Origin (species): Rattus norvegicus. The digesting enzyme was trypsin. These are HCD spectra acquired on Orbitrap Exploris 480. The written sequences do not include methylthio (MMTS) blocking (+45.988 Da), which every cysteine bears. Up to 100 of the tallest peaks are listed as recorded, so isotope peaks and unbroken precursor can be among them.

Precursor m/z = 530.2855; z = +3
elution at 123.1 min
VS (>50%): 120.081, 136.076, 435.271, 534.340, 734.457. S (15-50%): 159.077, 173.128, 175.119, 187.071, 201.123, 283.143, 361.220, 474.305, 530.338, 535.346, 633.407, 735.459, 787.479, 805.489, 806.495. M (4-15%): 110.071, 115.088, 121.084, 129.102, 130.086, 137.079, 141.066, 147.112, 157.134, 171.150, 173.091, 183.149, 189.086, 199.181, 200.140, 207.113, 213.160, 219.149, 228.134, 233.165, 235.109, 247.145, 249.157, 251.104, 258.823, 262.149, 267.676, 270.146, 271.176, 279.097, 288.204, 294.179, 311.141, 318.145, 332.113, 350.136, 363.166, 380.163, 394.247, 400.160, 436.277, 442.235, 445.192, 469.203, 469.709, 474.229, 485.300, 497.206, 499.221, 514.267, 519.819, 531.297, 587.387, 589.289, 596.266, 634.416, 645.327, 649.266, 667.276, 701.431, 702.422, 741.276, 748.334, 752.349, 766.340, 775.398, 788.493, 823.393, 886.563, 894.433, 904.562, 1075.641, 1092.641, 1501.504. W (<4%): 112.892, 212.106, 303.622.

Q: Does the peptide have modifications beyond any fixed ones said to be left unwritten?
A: No, none to report.

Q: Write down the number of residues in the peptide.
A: It has 14 residues.

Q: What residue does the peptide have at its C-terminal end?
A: Arginine (R).

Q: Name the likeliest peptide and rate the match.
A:
1. ADYFSTVATVVFLR, 99%

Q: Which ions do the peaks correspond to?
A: [(175.119, "y1"), (288.204, "y2"), (435.271, "y3"), (534.340, "y4"), (267.676, "y4 2+"), (633.407, "y5"), (734.457, "y6"), (805.489, "y7"), (904.562, "y8"), (1092.641, "y10"), (187.071, "b2"), (350.136, "b3"), (497.206, "b4"), (271.176, "y2-NH3"), (787.479, "y7-H2O"), (394.247, "y7-H2O 2+"), (667.276, "b6-H2O"), (766.340, "b7-H2O"), (159.077, "a2"), (173.091, "internal AT"), (173.128, "internal TV-CO"), (189.086, "internal ST"), (201.123, "internal TV"), (207.113, "internal FS-CO"), (219.149, "internal VF-CO"), (235.109, "internal FS"), (247.145, "internal VF"), (251.104, "internal DY-CO"), (279.097, "internal DY"), (283.143, "internal YF-CO"), (311.141, "internal YF"), (499.221, "internal YFST"), (120.081, "Imm-F"), (136.076, "Imm-Y"), (121.084, "Imm-F 13C"), (137.079, "Imm-Y 13C"), (436.277, "y3 13C"), (535.346, "y4 13C"), (634.416, "y5 13C"), (735.459, "y6 13C"), (806.495, "y7 13C")]

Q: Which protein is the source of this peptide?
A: Replication protein A subunit (Rpa1, Q7TP21), residues 517 to 530.

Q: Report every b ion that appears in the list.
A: b2, b3 and b4.

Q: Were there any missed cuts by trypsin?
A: Count: 0.